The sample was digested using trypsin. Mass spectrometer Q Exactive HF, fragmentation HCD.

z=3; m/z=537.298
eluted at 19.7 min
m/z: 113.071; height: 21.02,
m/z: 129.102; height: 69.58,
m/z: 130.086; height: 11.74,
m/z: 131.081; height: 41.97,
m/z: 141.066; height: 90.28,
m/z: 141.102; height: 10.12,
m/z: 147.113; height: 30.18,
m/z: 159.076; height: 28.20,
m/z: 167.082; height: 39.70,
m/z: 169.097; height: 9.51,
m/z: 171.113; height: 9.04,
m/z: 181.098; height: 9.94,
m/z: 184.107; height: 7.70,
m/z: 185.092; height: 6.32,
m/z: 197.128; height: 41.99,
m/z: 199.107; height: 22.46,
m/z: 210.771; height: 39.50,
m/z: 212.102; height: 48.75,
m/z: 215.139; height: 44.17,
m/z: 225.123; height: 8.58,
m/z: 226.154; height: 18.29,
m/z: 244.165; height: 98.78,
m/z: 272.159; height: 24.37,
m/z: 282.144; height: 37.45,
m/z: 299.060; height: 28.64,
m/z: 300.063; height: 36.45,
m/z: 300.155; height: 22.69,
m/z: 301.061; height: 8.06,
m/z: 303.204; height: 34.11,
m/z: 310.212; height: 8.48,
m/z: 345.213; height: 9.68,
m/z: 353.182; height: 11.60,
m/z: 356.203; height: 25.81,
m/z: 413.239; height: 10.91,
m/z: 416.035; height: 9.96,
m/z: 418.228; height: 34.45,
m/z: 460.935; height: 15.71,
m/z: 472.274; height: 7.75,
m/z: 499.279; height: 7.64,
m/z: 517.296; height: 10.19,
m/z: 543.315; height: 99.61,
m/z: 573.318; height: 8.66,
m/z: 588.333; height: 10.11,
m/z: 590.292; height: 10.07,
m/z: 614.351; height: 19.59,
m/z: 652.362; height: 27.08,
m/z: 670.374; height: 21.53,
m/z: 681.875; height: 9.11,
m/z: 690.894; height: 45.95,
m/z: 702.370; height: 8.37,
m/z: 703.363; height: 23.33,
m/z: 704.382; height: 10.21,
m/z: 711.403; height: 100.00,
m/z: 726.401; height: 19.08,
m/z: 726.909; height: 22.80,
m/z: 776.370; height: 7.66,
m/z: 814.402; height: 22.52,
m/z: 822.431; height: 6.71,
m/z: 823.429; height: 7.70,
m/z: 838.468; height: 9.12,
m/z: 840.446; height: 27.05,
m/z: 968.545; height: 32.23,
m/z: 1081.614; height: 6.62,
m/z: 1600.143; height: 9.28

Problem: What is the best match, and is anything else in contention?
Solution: GTAPTTLKEPAPTTPK - near certain, 99%

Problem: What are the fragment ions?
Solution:
| m/z | ion |
|---|---|
| 711.403 | y7 |
| 543.315 | y5 |
| 244.165 | y2 |
| 141.066 | b2-18 |
| 129.102 | y1-18 |
| 212.102 | b3-18 |
| 690.894 | y13^2 |
| 215.139 | internal TL |
| 197.128 | internal TL-18 |
| 131.081 | a2 |
| 282.144 | internal PTT-18 |
| 968.545 | y9 |
| 147.113 | y1 |
| 159.076 | b2 |
| 840.446 | y8 |
| 356.203 | y7^2 |
| 272.159 | y5^2 |
| 726.909 | y14^2 iso1 |
| 300.155 | internal PTT |
| 199.107 | internal PT |
| 670.374 | internal PTTLKE |
| 614.351 | y6 |
| 726.401 | y14^2 |
| 226.154 | y2-18 |
| 130.086 | y1-17 |
| 413.239 | internal PTTL |
| 141.102 | internal AP-28 |
| 181.098 | internal PT-18 |
| 345.213 | y3 |
| 169.097 | internal AP |
| 681.875 | y13-18^2 |
| 171.113 | internal PT-28 |
| 472.274 | internal TLKE |
| 823.429 | y8-17 |
| 822.431 | y8-18 |
| 1081.614 | y10 |

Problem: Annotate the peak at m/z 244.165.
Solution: m/z 244.165, ion y2, the last 2 residues (PK), charge 1+.

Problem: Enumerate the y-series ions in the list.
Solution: y1, y2, y3, y5, y6, y7, y8, y9, y10, y13 and y14.

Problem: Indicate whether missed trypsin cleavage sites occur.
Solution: 1 missed: after K8.